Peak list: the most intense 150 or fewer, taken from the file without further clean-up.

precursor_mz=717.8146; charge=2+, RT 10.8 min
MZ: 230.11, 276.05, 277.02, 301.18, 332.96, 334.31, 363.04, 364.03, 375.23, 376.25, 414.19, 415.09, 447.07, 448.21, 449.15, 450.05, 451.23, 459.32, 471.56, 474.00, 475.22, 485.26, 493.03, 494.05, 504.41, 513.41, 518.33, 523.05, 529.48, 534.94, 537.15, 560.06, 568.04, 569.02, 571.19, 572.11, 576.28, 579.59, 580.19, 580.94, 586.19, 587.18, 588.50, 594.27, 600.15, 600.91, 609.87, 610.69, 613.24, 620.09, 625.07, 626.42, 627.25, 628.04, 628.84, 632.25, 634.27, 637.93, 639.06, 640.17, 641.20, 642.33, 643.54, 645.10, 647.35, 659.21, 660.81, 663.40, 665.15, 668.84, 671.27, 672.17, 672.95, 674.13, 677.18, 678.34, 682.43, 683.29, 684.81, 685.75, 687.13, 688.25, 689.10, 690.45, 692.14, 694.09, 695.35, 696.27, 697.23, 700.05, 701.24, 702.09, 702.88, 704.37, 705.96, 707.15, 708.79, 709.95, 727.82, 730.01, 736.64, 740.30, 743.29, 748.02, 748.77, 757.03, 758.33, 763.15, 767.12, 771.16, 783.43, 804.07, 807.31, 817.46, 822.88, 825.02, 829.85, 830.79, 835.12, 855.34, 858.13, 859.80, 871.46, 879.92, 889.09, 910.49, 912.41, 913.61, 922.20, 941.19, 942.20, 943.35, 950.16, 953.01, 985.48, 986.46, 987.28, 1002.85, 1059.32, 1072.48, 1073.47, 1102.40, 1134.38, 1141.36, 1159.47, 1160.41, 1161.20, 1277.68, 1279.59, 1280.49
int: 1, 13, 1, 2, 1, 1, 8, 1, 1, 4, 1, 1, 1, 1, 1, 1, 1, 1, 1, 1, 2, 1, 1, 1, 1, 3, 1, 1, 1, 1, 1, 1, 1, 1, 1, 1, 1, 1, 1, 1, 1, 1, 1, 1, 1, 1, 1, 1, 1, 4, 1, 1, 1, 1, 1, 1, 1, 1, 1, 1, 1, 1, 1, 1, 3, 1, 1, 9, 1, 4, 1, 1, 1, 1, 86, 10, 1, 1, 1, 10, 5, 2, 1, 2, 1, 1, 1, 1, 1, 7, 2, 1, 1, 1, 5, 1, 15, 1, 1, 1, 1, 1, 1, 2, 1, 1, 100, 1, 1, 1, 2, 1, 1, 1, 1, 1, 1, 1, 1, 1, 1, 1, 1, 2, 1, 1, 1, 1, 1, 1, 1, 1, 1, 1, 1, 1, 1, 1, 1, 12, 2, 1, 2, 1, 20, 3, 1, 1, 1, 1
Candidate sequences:
* (tmt)-APSDSAPGC(cam)SPC(cam) (0.99)
Modified residues: a TMT 6/10/11-plex tag on the N-terminus, carbamidomethylation on C9 and carbamidomethylation on C12
Calculated monoisotopic mass: 1433.6118 Da
Precursor mass error: +2.0 ppm
Bond coverage: 4 of 11
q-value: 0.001
Peptide ends: one end was not made by the enzyme
Residues whose order the peaks leave open: P2-A6, P7-C9, P11-C12
Fragment matches: b6 (758.33) | y6 (677.18) | b10 (1159.47) | prec-H2O++ (708.79) | y2 (276.05) | b9 (1072.48) | y6 M+1 (678.34) | y3 (363.04) | b10 M+1 (1160.41) | y11 (1134.38) | b9 M+1 (1073.47) | y3 M+1 (364.03)

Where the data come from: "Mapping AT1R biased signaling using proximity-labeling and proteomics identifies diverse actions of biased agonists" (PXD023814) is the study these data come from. Sample from Homo sapiens. The study maps proteins near the angiotensin II type 1 receptor (AT1R) after stimulation with six ligands of different bias (full agonist, partial agonist, G protein-biased and beta-arrestin-biased agonists) at 90 s, 10 min and 60 min, using APEX peroxidase proximity labeling in receptor-overexpressing cells. Biotinylated proteins were enriched and quantified by multiplexed TMT proteomics, with four independent experiments per time point. Sample conditions: material: cells (streptavidin-enriched proximity-labeled proteins); genotype: doxycycline-inducible AT1R-APEX overexpression; extract: biotin-streptavidin enrichment; method: TMT multiplexed labeling, Orbitrap. The protein sample was treated with trypsin for digestion. These are CID spectra. The fragment scans are low resolution (about ±0.5 m/z).